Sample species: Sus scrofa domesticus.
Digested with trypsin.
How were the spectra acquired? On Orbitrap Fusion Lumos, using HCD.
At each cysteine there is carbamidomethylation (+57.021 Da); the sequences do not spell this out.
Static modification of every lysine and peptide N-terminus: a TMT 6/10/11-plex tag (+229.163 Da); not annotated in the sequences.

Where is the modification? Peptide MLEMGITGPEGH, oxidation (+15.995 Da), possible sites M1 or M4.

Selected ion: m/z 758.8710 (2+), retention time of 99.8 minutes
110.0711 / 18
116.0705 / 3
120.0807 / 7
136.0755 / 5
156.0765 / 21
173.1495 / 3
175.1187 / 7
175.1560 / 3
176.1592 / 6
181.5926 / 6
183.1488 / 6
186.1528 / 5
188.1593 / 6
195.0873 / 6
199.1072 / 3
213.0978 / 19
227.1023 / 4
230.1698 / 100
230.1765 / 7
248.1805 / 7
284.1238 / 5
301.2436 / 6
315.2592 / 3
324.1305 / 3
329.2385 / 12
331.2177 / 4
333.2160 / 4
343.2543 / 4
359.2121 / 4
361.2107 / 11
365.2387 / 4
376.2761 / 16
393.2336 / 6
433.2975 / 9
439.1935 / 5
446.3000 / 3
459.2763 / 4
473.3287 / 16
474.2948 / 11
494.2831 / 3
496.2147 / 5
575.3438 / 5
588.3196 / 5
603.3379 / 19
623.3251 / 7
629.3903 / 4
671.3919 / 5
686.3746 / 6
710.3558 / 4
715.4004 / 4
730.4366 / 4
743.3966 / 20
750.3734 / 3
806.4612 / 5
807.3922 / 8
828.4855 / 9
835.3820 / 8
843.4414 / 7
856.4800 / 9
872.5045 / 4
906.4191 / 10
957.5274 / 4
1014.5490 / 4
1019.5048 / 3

Site = M4; peptide = MLEM[Oxidation]GITGPEGH. Take b1 at 361.2107, b2 at 474.2948 and b3 at 603.3379: this evidence fits M4 and not M1.

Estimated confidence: firm, 99%
Labelled peaks: intact tag (230.1698), y1 (156.0765), b5-64 (743.3966), b3 (603.3379), y2 (213.0978), imm(H) (110.0711), b2 (474.2948), b1 (361.2107), b6-64 (856.4800), b5 (807.3922), b4-64 (686.3746), y2-18 (195.0873), y4 (439.1935), y5 (496.2147), int(GPE) (284.1238), a3 (575.3438), a1 (333.2160), b7-64 (957.5274), b8-64 (1014.5490), b4 (750.3734), y3-18 (324.1305), a2 (446.3000)